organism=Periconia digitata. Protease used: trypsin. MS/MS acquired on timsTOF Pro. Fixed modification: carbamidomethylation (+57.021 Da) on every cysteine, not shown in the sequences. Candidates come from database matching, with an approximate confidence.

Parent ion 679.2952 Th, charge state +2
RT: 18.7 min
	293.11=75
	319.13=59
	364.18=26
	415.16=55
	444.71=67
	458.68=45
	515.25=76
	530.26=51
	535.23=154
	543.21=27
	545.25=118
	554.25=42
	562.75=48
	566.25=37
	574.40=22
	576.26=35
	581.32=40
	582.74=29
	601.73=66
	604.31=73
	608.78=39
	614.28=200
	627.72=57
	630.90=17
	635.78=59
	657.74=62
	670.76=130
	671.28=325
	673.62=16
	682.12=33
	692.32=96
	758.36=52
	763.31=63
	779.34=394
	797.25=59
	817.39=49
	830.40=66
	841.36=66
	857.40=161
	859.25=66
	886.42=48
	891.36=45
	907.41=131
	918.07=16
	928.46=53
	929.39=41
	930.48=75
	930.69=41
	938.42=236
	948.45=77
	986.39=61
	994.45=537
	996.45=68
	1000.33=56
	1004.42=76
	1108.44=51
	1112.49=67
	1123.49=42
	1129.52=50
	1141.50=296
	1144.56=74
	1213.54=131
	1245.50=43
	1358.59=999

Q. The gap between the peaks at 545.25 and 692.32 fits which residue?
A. Spacing 147.07 -> phenylalanine (F), residue mass 147.07.

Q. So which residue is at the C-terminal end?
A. Lysine [K].

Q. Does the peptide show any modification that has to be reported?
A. None.

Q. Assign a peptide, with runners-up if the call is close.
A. SEFSQSFDGPEK
Match confidence: 99%
Other contenders: none

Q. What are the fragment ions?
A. y9 at 994.45, y7 at 779.34, y10 at 1141.50, y8 at 907.41, y5 at 545.25, y6 at 692.32, y11²⁺ at 635.78, y10-NH3²⁺ at 562.75, y10-H2O at 1123.49